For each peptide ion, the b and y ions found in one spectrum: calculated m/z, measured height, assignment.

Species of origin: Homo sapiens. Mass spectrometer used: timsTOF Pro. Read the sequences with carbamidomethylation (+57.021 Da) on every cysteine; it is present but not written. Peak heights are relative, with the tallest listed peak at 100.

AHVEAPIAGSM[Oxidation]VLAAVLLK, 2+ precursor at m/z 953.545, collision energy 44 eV
209.103 28 b2+
308.172 48 b3+
373.281 16 y3+
437.214 22 b4+
472.349 27 y4+
508.251 100 b5+
543.386 13 y5+
605.304 11 b6+
614.424 13 y6+
718.388 17 b7+
727.508 8 y7+
789.425 31 b8+
826.576 12 y8+
846.447 18 b9+
1060.643 4 y10+
1117.665 10 y11+
1179.583 11 b12+
1188.702 19 y12+
1398.839 14 y14+
1469.876 24 y15+
1533.809 8 b16+
1598.919 23 y16+

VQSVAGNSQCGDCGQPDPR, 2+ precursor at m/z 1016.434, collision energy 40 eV
272.172 76 y2+
484.251 57 y4+
485.272 50 b5+
656.336 42 b7+
669.331 33 y6+
829.362 100 y7+
871.427 24 b9+
1001.411 76 y9+
1031.458 39 b10+
1161.441 48 y10+
1548.617 23 b15+
1618.633 35 y15+

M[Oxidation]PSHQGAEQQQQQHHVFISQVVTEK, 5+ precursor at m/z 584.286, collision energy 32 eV
276.155 32 y2+
363.155 100 b7++
377.203 77 y3+
427.677 52 b8++
476.271 33 y4+
491.706 40 b9++
575.329 86 y10++
575.340 21 y5+
703.398 36 y6+
776.418 43 y13++
790.430 65 y7+
884.882 54 b15++
982.405 18 b9+
1007.951 22 b17++
1050.583 34 y9+
1110.463 33 b10+

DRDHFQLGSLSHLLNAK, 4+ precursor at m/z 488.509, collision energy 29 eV
218.150 35 y2+
262.614 57 b4++
272.135 57 b2+
332.193 53 y3+
336.148 56 b5++
348.214 64 y6++
387.162 83 b3+
400.178 57 b6++
445.277 79 y4+
448.272 16 y8++
456.720 80 b7++
485.230 60 b8++
491.788 64 y9++
520.298 41 y10++
524.221 100 b4+
528.747 74 b9++
558.361 50 y5+
628.805 69 b11++
671.290 33 b5+
695.420 33 y6+
697.334 41 b12++
782.452 23 y7+
799.348 7 b6+
810.418 36 b14++
895.536 32 y8+
912.432 14 b7+
918.497 30 y16++
969.454 7 b8+
1039.589 21 y10+
1056.486 39 b9+

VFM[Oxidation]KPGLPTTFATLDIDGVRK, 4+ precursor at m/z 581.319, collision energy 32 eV
247.144 34 b2+
303.214 55 y2+
344.211 64 y6++
394.180 34 b3+
395.220 27 b7++
401.725 55 y7++
402.282 32 y3+
458.267 53 y8++
459.304 100 y4+
494.270 8 b9++
508.790 55 y9++
522.274 19 b4+
544.309 37 y10++
574.331 93 y5+
617.843 52 y11++
618.328 22 b11++
619.327 32 b5+
653.847 34 b12++
668.367 37 y12++
676.349 25 b6+
687.415 53 y6+
718.891 58 y13++
767.417 37 y14++
789.433 17 b7+
802.442 85 y7+
900.996 35 y17++
915.526 30 y8+
987.533 7 b9+
1016.573 60 y9+
1087.611 42 y10+
1088.581 15 b10+
1234.679 17 y11+
1335.727 22 y12+
1436.774 7 y13+

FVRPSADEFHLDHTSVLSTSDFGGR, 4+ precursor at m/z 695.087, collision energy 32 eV
289.162 27 y3+
436.230 19 y4+
593.786 38 b10++
638.289 41 y6+
650.328 26 b11++
658.367 16 b6+
682.334 7 y13++
707.841 42 b12++
739.337 42 y7+
773.394 41 b7+
776.371 36 b13++
826.369 44 y8+
870.410 100 b15++
919.945 50 b16++
939.453 36 y9+
1020.003 57 b18++
1049.505 29 b9+
1171.556 34 b21++
1414.675 22 b12+

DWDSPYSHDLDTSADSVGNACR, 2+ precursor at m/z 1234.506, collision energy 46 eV
504.173 10 b4+
577.251 100 y5+
763.352 64 y7+
764.289 47 b6+
878.378 32 y8+
1331.517 44 b11+

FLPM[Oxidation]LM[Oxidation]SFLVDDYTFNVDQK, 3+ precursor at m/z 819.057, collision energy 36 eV
245.137 56 y4++
390.198 96 y3+
489.267 15 y4+
603.310 28 y5+
750.378 100 y6+
765.367 38 b6+
851.426 28 y7+
999.468 71 b8+
1014.489 15 y8+
1244.543 70 y10+
1343.611 29 y11+

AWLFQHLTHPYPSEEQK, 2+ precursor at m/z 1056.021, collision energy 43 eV
258.124 80 b2+
275.171 35 y2+
518.276 53 b4+
646.335 62 b5+
717.341 100 y6+
783.394 46 b6+
880.405 51 y7+
896.478 95 b7+
977.457 13 y8+
997.525 13 b8+
1134.584 28 b9+
1328.648 63 y11+

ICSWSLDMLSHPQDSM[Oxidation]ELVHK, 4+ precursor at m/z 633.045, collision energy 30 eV
274.122 100 b2+
496.324 68 y4+
625.367 38 y5+
634.265 35 b5+
668.819 39 y11++
747.349 79 b6+
772.402 40 y6+
834.398 96 y14++
859.434 28 y7+
862.376 29 b7+
891.911 29 y15++
974.461 64 y8+
991.969 59 y17++
1199.573 54 y10+